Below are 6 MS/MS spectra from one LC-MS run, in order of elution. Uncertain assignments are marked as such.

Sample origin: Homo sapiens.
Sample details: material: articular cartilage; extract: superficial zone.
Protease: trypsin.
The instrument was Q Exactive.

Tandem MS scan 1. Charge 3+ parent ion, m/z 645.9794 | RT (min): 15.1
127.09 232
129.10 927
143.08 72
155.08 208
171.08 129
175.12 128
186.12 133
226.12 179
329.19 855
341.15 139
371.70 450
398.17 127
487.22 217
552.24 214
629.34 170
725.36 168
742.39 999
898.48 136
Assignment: GDKGEPGGPGADGVP[Oxidation]GKDGPR [40%]; alternatively something else [60%]
Identified fragments: y7 at 742.39, y3 at 329.19, y7^2 at 371.70, internal PG-CO at 127.09, b5 at 487.22, internal PG at 155.08, internal PGA at 226.12, y6 at 629.34, y16^2 at 725.36, b4-NH3 at 341.15, y9 at 898.48, internal KG at 186.12, b4-NH3^2 at 171.08, y1 at 175.12, internal PGADG at 398.17

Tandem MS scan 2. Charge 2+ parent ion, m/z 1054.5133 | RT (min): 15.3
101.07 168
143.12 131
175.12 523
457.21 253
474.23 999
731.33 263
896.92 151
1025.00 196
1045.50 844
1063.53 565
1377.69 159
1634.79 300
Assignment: GIQGPQGPRGDKGEAGEP[Oxidation]GER [40%]; alternatively something else [60%]
Identified fragments: y4 at 474.23, y10 at 1045.50, b11 at 1063.53, y1 at 175.12, b17 at 1634.79, y7 at 731.33, y4-NH3 at 457.21, immonium Q at 101.07, b14 at 1377.69, y18-NH3^2 at 896.92, a2 at 143.12

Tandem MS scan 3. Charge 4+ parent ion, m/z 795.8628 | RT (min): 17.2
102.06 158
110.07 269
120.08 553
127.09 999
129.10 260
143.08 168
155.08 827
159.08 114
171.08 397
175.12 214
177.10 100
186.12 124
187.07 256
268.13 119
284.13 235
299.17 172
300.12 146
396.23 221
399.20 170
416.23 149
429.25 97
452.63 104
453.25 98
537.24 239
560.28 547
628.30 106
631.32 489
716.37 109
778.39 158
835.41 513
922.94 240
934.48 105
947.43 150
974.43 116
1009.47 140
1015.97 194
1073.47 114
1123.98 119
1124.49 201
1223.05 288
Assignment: GPEGPP[Oxidation]GKP[Oxidation]GEDGEP[Oxidation]GRNGNP[Oxidation]GEVGFAGSP[Oxidation]GAR [30%]; alternatively something else [70%]
Identified fragments: a2 at 127.09, b2 at 155.08, immonium F at 120.08, y6 at 560.28, y9 at 835.41, y7 at 631.32, internal P[Oxidation]G at 171.08, y25^2 at 1223.05, internal EG at 187.07, y19^2 at 922.94, b3 at 284.13, internal PP[Oxidation]GK at 396.23, y1 at 175.12, b23^2 M+1 at 1124.49, y21^2 at 1015.97, internal P[Oxidation]GK at 299.17, y4-NH3 at 399.20, internal P[Oxidation]G-CO at 143.08, y8 at 778.39, immonium E at 102.06, y29^3 at 947.43, y4 at 416.23, internal P[Oxidation]GE at 300.12, internal GK at 186.12, b23^2 at 1123.98, internal GPP[Oxidation] at 268.13, b20^2 at 974.43, internal EG-CO at 159.08, y10 at 934.48

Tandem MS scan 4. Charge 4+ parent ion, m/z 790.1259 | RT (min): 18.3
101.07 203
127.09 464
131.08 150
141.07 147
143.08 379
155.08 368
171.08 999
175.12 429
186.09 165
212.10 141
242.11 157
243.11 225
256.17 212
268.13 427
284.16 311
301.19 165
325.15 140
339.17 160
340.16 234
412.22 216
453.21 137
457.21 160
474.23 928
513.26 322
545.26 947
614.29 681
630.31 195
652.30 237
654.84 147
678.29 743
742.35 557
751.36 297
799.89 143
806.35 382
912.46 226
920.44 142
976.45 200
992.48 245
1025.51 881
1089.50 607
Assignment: GGAGPP[Oxidation]GPEGGKGAAGPP[Oxidation]GPP[Oxidation]GAAGTP[Oxidation]GLQGM[Oxidation]P[Oxidation]GER [30%]; alternatively something else [70%]
Identified fragments: internal P[Oxidation]G at 171.08, y10^2 at 545.26, y4 at 474.23, y10-CH4SO at 1025.51, y6 at 678.29, y6-CH4SO at 614.29, y10 at 1089.50, b19-H2O^2 at 742.35, internal GP-CO at 127.09, y1 at 175.12, internal GPP[Oxidation] at 268.13, y7 at 806.35, internal AA at 143.08, internal GP at 155.08, y10-CH4SO^2 at 513.26, internal P[Oxidation]GL at 284.16, b19^2 at 751.36, b5 at 340.16, y9-CH4SO at 912.46, b4 at 243.11, internal P[Oxidation]GLQ at 412.22, immonium Q at 101.07, y9 at 976.45, b3 at 186.09, y4-NH3 at 457.21, internal AGPP[Oxidation] at 339.17, internal P[Oxidation]GA at 242.11, b20^2 at 799.89, b23^2 at 920.44, internal GPP[Oxidation]G at 325.15, b6 at 453.21

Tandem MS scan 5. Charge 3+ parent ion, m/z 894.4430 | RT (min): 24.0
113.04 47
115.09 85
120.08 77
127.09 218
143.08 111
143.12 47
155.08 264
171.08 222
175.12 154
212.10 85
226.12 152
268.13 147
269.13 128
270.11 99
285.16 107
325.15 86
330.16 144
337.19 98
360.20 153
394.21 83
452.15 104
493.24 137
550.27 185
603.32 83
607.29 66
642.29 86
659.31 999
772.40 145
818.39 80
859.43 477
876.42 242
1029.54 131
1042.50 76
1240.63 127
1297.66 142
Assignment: GDIGPPGPQGP[Oxidation]P[Oxidation]GPQGPNGLSIP[Oxidation]GEQGR [10%]; alternatively GDIGPPGPQGPP[Oxidation]GP[Oxidation]QGPNGLSIP[Oxidation]GEQGR [10%]; alternatively GDIGPP[Oxidation]GPQGPP[Oxidation]GPQGPNGLSIP[Oxidation]GEQGR [10%]; alternatively something else [70%]
Too few site-determining ions to place the modification firmly.
Identified fragments, assuming the first: y6 at 659.31, y8 at 859.43, internal GP at 155.08, b10 at 876.42, internal GP[Oxidation] at 171.08, internal GP-CO at 127.09, internal PGPQGP[Oxidation] at 550.27, y1 at 175.12, y3 at 360.20, internal PQ at 226.12, b3-H2O at 268.13, y7 at 772.40, y6^2 at 330.16, y13 at 1297.66, y10 at 1029.54, internal GPN at 269.13, y12 at 1240.63, internal GP[Oxidation]-CO at 143.08, internal NGL at 285.16, b4-H2O at 325.15, y6-NH3 at 642.29, internal PN at 212.10

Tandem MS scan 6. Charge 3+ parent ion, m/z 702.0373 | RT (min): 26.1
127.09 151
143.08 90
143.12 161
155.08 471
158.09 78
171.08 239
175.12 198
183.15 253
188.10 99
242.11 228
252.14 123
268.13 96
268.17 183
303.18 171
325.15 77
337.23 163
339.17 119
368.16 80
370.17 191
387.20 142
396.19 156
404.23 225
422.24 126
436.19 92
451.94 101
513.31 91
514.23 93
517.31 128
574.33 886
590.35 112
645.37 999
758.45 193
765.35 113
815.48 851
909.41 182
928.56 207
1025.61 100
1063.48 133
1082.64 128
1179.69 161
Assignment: GSP[Oxidation]GAQGP[Oxidation]P[Oxidation]GAPGPLGIAGITGAR [45%]; alternatively GSP[Oxidation]GAQGPP[Oxidation]GAP[Oxidation]GPLGIAGITGAR [25%]; alternatively something else [30%]
Too few site-determining ions to place the modification firmly.
Identified fragments, assuming the first: y7 at 645.37, y6 at 574.33, y9 at 815.48, internal PG at 155.08, internal P[Oxidation]G at 171.08, internal P[Oxidation]GA at 242.11, y4 at 404.23, y10 at 928.56, y1 at 175.12, y8 at 758.45, internal P[Oxidation]GAQ at 370.17, internal GPL at 268.17, y3 at 303.18, y13 at 1179.69, internal P[Oxidation]GAPG at 396.19, internal PG-CO at 127.09, y4-NH3 at 387.20, y12 at 1082.64, y5 at 517.31, internal PGPLG at 422.24, internal PGP at 252.14, internal P[Oxidation]GAP at 339.17, y13^2 at 590.35, y11 at 1025.61, b6 at 514.23, y11^2 at 513.31, internal P[Oxidation]G-CO at 143.08, b5-H2O at 368.16, y1-NH3 at 158.09